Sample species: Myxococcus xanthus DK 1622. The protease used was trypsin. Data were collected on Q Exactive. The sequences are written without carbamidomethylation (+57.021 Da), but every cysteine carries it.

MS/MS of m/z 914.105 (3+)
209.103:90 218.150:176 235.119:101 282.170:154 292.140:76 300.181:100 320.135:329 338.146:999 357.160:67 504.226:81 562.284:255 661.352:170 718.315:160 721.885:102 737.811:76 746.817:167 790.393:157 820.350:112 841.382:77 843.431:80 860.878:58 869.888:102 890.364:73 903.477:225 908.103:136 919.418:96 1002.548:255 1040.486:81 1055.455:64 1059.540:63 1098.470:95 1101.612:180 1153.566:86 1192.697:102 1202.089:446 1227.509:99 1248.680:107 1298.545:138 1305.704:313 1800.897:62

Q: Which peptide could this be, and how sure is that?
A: {"EAHPGMAFVDGDAHGFVVLEVGGTEAK": "99%"}

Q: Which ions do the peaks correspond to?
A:
| m/z | ion |
|---|---|
| 218.150 | y2 |
| 562.284 | y6 |
| 661.352 | y7 |
| 790.393 | y8 |
| 903.477 | y9 |
| 1002.548 | y10 |
| 1101.612 | y11 |
| 1248.680 | y12 |
| 1305.704 | y13 |
| 721.885 | y14(2+) |
| 843.431 | y17(2+) |
| 1800.897 | y18 |
| 1059.540 | y21(2+) |
| 1153.566 | y23(2+) |
| 1202.089 | y24(2+) |
| 338.146 | b3 |
| 1055.455 | b10 |
| 1227.509 | b12 |
| 1298.545 | b13 |
| 718.315 | b14(2+) |
| 746.817 | b15(2+) |
| 820.350 | b16(2+) |
| 869.888 | b17(2+) |
| 919.418 | b18(2+) |
| 1040.486 | b20(2+) |
| 320.135 | b3-H2O |
| 737.811 | b15-H2O(2+) |
| 860.878 | b17-H2O(2+) |
| 908.103 | precursor-H2O(3+) |
| 209.103 | int(AH) |
| 235.119 | int(HP) |
| 292.140 | int(HPG) |
| 357.160 | int(PGMA) |
| 504.226 | int(PGMAF) |

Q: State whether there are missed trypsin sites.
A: None were missed.